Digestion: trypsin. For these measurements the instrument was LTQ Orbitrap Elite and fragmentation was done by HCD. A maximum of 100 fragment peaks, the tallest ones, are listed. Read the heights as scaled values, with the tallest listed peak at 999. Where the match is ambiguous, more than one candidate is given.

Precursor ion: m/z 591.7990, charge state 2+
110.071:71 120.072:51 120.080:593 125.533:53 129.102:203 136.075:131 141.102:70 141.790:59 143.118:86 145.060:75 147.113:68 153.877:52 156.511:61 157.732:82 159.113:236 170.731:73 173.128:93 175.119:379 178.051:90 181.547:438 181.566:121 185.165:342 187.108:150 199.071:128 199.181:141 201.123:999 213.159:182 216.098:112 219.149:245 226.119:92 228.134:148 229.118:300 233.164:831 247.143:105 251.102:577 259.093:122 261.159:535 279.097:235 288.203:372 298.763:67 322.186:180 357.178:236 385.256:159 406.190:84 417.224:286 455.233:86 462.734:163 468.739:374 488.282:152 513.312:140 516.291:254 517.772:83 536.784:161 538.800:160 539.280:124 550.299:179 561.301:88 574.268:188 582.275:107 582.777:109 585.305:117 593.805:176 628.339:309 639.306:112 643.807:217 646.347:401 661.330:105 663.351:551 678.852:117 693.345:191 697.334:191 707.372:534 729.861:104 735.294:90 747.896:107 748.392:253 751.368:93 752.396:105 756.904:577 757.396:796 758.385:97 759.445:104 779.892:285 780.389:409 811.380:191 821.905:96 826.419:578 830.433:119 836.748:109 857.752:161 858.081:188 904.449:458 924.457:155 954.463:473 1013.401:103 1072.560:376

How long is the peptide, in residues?
Peptide length = 9 residues.

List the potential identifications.
DIQYFVNQR (99%)

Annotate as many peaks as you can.
120.08 = imm(F) | 136.08 = imm(Y) | 175.12 = y1 | 201.12 = a2 | 229.12 = b2 | 357.18 = b3 | 417.22 = y3 | 516.29 = y4 | 663.35 = y5 | 826.42 = y6 | 954.46 = y7

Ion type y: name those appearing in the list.
y1, y3, y4, y5, y6 and y7.

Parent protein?
Proline-serine-threonine phosphatase-interacting protein 2 (Pstpip2, Q99M15), residues 264 to 272.

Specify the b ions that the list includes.
b2 and b3.